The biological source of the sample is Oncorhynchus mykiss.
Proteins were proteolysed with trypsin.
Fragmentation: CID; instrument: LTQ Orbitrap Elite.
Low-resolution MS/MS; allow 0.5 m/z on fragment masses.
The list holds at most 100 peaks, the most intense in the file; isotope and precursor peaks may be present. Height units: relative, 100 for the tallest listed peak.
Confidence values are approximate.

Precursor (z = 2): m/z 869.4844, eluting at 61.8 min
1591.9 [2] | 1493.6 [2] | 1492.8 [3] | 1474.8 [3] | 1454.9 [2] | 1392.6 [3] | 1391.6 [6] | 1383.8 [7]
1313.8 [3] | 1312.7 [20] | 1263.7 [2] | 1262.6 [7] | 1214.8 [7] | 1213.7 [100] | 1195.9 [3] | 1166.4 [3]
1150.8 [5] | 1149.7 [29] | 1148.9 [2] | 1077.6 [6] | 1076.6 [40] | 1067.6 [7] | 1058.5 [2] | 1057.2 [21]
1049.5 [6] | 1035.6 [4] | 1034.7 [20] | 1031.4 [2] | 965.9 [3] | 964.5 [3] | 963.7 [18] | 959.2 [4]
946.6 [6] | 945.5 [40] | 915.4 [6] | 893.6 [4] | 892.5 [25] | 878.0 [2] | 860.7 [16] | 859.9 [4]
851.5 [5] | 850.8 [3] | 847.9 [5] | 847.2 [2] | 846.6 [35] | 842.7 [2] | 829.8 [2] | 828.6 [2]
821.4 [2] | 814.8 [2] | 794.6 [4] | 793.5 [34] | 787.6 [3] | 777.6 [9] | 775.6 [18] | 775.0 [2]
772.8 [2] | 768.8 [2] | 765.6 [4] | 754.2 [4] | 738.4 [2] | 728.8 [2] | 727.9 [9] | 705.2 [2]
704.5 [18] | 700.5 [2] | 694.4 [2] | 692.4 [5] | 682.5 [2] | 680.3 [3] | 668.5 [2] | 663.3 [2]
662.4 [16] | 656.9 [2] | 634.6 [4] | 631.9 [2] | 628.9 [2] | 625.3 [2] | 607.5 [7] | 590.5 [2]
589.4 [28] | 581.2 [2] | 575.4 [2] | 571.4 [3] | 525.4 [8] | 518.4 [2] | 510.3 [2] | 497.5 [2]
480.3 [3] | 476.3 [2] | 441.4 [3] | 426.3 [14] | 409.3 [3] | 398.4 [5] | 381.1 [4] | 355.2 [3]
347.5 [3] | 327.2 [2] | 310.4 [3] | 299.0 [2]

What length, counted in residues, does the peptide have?
Peptide length = 17 residues.

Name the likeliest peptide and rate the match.
ALVAAVHMVAADLETVK 99%

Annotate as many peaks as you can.
327.2 is a4+ | 355.2 is b4+ | 398.4 is a5+ | 426.3 is b5+ | 476.3 is y4+ | 525.4 is b6+ | 571.4 is y5-H2O+ | 589.4 is y5+ | 590.5 is y5+ M+1 | 607.5 is y11++ | 634.6 is a7+ | 656.9 is y12++ | 662.4 is b7+ | 663.3 is b7+ M+1 | 692.4 is y13++ | 704.5 is y6+ | 727.9 is y14++ | 775.6 is y7+ or b8-H2O+ | 777.6 is y15++ | 793.5 is b8+ | 794.6 is b8+ M+1 | 846.6 is y8+ | 860.7 is precursor-H2O++ | 892.5 is b9+ | 893.6 is b9+ M+1 | 945.5 is y9+ | 946.6 is y9+ M+1 | 963.7 is b10+ | 964.5 is b10+ M+1 | 1034.7 is b11+ | 1035.6 is b11+ M+1 | 1076.6 is y10+ | 1077.6 is y10+ M+1 | 1149.7 is b12+ | 1150.8 is b12+ M+1 | 1213.7 is y11+ | 1214.8 is y11+ M+1 | 1262.6 is b13+ | 1263.7 is b13+ M+1 | 1312.7 is y12+ | 1313.8 is y12+ M+1 | 1383.8 is y13+ | 1454.9 is y14+ | 1474.8 is b15-H2O+ | 1492.8 is b15+ | 1591.9 is b16+

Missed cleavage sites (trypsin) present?
It has none.

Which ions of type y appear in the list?
y4, y5, y6, y8, y9, y10, y11, y12, y13, y14 and y15.

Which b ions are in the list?
b4, b5, b6, b7, b8, b9, b10, b11, b12, b13, b15 and b16.